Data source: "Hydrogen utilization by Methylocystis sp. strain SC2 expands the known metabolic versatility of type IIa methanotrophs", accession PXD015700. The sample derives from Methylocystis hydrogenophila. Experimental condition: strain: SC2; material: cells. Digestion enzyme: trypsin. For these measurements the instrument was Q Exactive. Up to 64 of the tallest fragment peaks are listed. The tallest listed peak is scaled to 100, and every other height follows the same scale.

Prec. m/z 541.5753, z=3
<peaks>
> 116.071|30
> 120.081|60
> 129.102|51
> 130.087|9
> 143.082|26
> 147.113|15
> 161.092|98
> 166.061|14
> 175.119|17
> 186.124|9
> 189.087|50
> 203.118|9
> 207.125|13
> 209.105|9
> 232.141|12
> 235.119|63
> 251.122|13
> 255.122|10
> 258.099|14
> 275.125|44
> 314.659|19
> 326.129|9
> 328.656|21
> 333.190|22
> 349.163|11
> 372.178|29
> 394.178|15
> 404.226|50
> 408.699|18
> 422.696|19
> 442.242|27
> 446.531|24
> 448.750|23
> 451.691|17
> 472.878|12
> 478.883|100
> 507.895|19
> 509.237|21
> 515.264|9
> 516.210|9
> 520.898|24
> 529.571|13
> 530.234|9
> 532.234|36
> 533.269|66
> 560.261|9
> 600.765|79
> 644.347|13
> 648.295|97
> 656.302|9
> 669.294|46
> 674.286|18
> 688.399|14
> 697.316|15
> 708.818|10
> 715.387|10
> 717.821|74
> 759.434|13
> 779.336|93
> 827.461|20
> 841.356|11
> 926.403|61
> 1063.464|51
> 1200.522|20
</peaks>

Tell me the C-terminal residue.
The residue is arginine (R).

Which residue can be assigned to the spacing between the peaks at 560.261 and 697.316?
The match is histidine (H): gap 137.055, residue mass 137.059.

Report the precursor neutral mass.
The value is 1621.704 Da, the product of (m/z − 1.00728) and 3.

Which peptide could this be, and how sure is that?
#1 TSPHHHFMDEATGR: 99%

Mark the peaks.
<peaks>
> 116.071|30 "n/a"
> 120.081|60 "imm F"
> 129.102|51 "n/a"
> 130.087|9 "n/a"
> 143.082|26 "n/a"
> 147.113|15 "n/a"
> 161.092|98 "a2+"
> 166.061|14 "n/a"
> 175.119|17 "y1+"
> 186.124|9 "n/a"
> 189.087|50 "b2+"
> 203.118|9 "n/a"
> 207.125|13 "int. PH-CO"
> 209.105|9 "n/a"
> 232.141|12 "y2+"
> 235.119|63 "int. PH"
> 251.122|13 "n/a"
> 255.122|10 "n/a"
> 258.099|14 "n/a"
> 275.125|44 "int. HH"
> 314.659|19 "n/a"
> 326.129|9 "n/a"
> 328.656|21 "n/a"
> 333.190|22 "y3+"
> 349.163|11 "b6++"
> 372.178|29 "int. PHH"
> 394.178|15 "n/a"
> 404.226|50 "y4+"
> 408.699|18 "n/a"
> 422.696|19 "b7++"
> 442.242|27 "n/a"
> 446.531|24 "y11+++"
> 448.750|23 "n/a"
> 451.691|17 "n/a"
> 472.878|12 "n/a"
> 478.883|100 "y12+++"
> 507.895|19 "y13+++"
> 509.237|21 "int. PHHH"
> 515.264|9 "n/a"
> 516.210|9 "n/a"
> 520.898|24 "n/a"
> 529.571|13 "n/a"
> 530.234|9 "n/a"
> 532.234|36 "y9++"
> 533.269|66 "y5+"
> 560.261|9 "b5+"
> 600.765|79 "y10++"
> 644.347|13 "n/a"
> 648.295|97 "y6+"
> 656.302|9 "int. PHHHF"
> 669.294|46 "y11++"
> 674.286|18 "n/a"
> 688.399|14 "n/a"
> 697.316|15 "b6+"
> 708.818|10 "y12-H2O++"
> 715.387|10 "n/a"
> 717.821|74 "y12++"
> 759.434|13 "n/a"
> 779.336|93 "y7+"
> 827.461|20 "n/a"
> 841.356|11 "n/a"
> 926.403|61 "y8+"
> 1063.464|51 "y9+"
> 1200.522|20 "y10+"
</peaks>